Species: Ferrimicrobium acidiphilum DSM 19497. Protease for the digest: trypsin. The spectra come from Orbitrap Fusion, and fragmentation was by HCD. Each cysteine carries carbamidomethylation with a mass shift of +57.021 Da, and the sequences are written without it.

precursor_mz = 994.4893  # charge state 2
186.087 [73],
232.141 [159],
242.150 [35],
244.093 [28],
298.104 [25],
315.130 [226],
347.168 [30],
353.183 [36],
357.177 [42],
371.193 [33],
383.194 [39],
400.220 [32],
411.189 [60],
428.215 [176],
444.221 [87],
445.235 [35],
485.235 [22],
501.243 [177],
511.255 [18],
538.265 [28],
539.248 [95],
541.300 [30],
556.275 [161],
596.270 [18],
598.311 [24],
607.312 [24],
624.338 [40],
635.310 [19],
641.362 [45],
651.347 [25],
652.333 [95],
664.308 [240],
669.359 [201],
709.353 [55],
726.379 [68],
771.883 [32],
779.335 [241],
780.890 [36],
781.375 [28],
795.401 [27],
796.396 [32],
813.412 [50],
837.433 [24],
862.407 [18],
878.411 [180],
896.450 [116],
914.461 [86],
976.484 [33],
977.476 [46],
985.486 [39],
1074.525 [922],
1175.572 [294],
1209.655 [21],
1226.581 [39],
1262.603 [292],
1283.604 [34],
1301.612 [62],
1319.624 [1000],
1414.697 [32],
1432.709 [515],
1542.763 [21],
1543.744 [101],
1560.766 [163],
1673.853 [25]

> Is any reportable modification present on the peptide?
Affirmative: deamidation on N17.

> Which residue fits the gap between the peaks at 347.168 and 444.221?
Here the gap is 97.053, a match for proline (P) with its residue mass of 97.053.

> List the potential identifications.
1) ANELQLGSTPVVDYGPN[Deamidated]GR, 99%

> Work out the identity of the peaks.
1319.624 -> y13, 1074.525 -> y10, 1432.709 -> y14, 1175.572 -> y11, 1262.603 -> y12, 779.335 -> y7, 664.308 -> y6, 315.130 -> b3, 669.359 -> b6, 878.411 -> y8, 501.243 -> y5, 428.215 -> b4, 1560.766 -> y15, 556.275 -> b5, 232.141 -> y2, 896.450 -> b9-H2O, 1543.744 -> y15-NH3, 539.248 -> b5-NH3, 652.333 -> b6-NH3, 444.221 -> y4, 914.461 -> b9, 186.087 -> b2, 726.379 -> b7, 1301.612 -> y13-H2O, 411.189 -> b4-NH3, 709.353 -> b7-NH3, 813.412 -> b8, 977.476 -> y9, 641.362 -> a6, 357.177 -> int(NEL), 985.486 -> precursor-H2O(2+), 353.183 -> int(ELQ-H2O), 780.890 -> y15(2+), 242.150 -> int(LQ), 371.193 -> int(ELQ), 1414.697 -> y14-H2O, 400.220 -> a4, 771.883 -> y15-H2O(2+), 347.168 -> y3, 538.265 -> b5-H2O, 244.093 -> int(NE), 795.401 -> b8-H2O, 651.347 -> b6-H2O, 1673.853 -> y16, 298.104 -> b3-NH3, 837.433 -> y16(2+), 485.235 -> int(NELQ), 1209.655 -> b12, 1542.763 -> y15-H2O

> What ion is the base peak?
The identity of the m/z 1319.624 peak is y13: the last 13 residues (GSTPVVDYGPNGR), charge 1+.